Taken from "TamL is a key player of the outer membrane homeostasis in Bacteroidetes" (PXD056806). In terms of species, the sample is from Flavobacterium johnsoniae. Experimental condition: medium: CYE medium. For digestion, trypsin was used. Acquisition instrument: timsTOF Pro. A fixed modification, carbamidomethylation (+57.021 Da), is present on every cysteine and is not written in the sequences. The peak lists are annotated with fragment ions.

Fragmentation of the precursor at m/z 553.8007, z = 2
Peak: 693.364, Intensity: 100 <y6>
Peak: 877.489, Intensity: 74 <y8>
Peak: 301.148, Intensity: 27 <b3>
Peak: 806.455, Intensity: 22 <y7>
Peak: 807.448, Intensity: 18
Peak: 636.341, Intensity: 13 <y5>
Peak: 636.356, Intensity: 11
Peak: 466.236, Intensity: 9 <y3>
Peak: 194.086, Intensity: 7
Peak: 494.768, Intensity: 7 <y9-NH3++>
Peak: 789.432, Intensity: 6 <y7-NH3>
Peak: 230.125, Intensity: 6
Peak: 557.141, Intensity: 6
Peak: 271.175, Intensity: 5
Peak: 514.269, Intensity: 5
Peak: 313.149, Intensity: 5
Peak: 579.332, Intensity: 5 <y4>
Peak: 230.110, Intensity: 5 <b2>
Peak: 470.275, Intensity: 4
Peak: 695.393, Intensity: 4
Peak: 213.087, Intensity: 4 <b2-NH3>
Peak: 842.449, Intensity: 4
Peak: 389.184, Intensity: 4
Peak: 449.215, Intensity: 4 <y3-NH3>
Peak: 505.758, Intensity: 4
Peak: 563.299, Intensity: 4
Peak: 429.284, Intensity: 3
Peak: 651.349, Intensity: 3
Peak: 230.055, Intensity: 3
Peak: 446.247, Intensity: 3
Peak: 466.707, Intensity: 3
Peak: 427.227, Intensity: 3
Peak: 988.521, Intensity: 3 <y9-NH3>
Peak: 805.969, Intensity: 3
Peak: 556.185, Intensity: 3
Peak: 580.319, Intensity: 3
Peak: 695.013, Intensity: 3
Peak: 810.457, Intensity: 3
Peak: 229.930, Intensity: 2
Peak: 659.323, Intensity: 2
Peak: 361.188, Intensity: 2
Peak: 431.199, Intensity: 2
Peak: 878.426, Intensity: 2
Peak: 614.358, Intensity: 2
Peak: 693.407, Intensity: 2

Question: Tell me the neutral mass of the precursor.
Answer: It is 1105.587 Da, since (m/z − 1.00728) × 2 gives that value.

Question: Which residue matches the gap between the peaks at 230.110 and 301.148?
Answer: For a gap of 71.038, the match is alanine (A), with residue mass 71.037.

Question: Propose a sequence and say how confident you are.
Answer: TQALGGIQYR
Confidence: 0.99

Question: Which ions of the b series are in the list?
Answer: b2 and b3.

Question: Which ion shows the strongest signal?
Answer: What appears at m/z 693.364 is y6, namely the last 6 residues (GGIQYR), charge 1+.

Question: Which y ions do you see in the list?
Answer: y3, y4, y5, y6, y7 and y8.